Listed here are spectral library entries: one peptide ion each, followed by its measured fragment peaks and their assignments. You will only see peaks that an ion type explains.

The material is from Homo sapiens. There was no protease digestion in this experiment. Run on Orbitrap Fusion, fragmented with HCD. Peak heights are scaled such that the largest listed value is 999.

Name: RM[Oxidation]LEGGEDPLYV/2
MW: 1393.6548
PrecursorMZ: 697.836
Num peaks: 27
136.075 857 imm(Y)
183.149 76 internal-PL-CO
211.144 57 internal-PL
281.150 445 y2
374.208 30 internal-PLY
417.228 28 b3
452.695 79 b8(2+)
482.272 47 b4-CH4SO
491.286 106 y4
501.221 224 b9(2+)
546.271 69 b4
557.764 198 b10(2+)
596.315 37 b6-CH4SO
603.292 29 b5
630.291 43 b11-H2O(2+)
639.295 999 b11(2+)
660.314 44 b6
688.828 130 prec-H2O(2+)
725.357 107 b7-CH4SO
789.355 105 b7
840.384 654 b8-CH4SO
886.372 106 b8-H2O
904.382 721 b8
1001.436 50 b9
1050.521 239 b10-CH4SO
1086.524 139 a10
1114.518 971 b10
Conf.: very strong, 99%

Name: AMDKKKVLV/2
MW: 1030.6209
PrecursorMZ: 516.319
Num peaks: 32
84.080 542 imm(K-NH3)
86.096 705 imm(L/I)
104.052 220 imm(M)
118.086 121 y1
175.090 957 a2
203.084 262 b2
213.159 71 y2-H2O
231.170 328 y2
244.129 239 internal-DK
247.075 109 internal-MD
257.197 232 internal-KK
318.111 93 b3
356.266 124 internal-KKV
357.765 136 y6(2+)
372.224 96 internal-DKK
401.236 104 b7(2+)
415.279 282 y7(2+)
448.772 80 b8-H2O(2+)
457.778 999 b8(2+)
458.334 90 y4
469.350 80 internal-KKVL
480.800 198 y8(2+)
484.361 91 internal-KKKV
507.311 226 prec-H2O(2+)
574.303 86 b5
586.428 151 y5
702.395 139 b6
714.523 154 y6
783.460 105 b7-H2O
801.465 341 b7
811.537 58 y7-H2O
829.550 371 y7
Conf.: very strong, 99%

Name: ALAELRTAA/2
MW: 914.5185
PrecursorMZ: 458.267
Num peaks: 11
86.096 687 imm(L/I)
157.134 652 a2
185.129 370 b2
256.166 70 b3
366.206 51 y7(2+)
413.744 76 b8(2+)
418.242 63 y4
531.326 283 y5
642.357 52 y6-H2O
660.368 262 y6
731.405 999 y7
Conf.: very strong, 99%